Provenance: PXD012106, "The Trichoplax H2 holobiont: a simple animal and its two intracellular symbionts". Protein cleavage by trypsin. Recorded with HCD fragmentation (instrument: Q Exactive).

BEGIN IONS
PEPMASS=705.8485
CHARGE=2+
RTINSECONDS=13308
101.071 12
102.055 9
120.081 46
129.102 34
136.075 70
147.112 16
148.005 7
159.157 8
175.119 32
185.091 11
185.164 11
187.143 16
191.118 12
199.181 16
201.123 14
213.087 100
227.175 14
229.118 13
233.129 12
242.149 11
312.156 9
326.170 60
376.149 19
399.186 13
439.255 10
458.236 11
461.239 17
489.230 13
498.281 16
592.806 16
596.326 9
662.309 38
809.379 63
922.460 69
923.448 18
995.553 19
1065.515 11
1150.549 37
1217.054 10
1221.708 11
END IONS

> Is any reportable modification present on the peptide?
None to report.

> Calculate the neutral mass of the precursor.
1409.682 Da, from (m/z − 1.00728) × 2.

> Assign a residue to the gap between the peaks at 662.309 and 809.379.
The match is phenylalanine (F): gap 147.070, residue mass 147.068.

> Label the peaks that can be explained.
175.119 -> y1 +R | 662.309 -> y5 | 809.379 -> y6 +F | 922.460 -> y7 +L | 376.149 -> b3 +YPD | 489.230 -> b4 +I | 233.129 -> a2 | 461.239 -> a4 | 326.170 -> PDI internal | 439.255 -> PDIL internal | 101.071 -> Q immonium | 102.055 -> E immonium | 120.081 -> F immonium | 136.075 -> Y immonium

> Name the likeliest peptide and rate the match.
YPDILFTEQER (prob. 0.99)

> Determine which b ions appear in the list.
b3 and b4.

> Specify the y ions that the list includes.
y1, y5, y6 and y7.

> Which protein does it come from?
Tr-type G domain-containing protein (TRIADDRAFT_22861, B3RQS2, Trichoplax adhaerens), residues 167 to 177.

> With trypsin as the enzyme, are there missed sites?
It has none.